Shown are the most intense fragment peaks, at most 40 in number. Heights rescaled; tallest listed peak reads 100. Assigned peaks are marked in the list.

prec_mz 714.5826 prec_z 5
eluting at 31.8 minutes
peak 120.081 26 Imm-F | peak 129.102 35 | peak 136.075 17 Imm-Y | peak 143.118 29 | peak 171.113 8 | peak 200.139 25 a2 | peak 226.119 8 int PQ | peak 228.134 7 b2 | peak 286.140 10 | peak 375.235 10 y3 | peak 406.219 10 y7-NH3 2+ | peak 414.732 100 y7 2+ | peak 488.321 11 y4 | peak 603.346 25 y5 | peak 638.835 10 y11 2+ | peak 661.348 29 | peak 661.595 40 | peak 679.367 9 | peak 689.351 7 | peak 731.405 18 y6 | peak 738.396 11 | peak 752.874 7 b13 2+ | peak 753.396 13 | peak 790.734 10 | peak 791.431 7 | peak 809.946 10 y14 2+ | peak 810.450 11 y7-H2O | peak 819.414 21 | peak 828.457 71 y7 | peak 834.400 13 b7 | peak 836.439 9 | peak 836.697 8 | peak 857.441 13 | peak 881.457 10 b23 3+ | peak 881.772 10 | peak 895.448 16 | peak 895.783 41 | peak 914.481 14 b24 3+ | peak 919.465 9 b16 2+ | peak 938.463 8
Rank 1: NLKAEYDLSNNKNVSFILKTPHDVPQDILSR [90%]
Modifications: none
Molecular formula: C158H254N44O50
Bonds covered: 12 of 30
Order not shown by the fragments: N1-L2, K3-D7, L8-N13, V14-F16, L18-T20, P21-D23, L29-R31

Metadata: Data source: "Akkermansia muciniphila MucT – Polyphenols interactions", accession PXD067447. The sample comes from Akkermansia muciniphila ATCC BAA-835. Sample conditions: strain: MucT (ATCC BAA-835); material: cells; medium: basal medium; treatment: vehicle control; time: 12 h. Cleaved with trypsin. The spectra come from Orbitrap Exploris 480, and fragmentation was by HCD.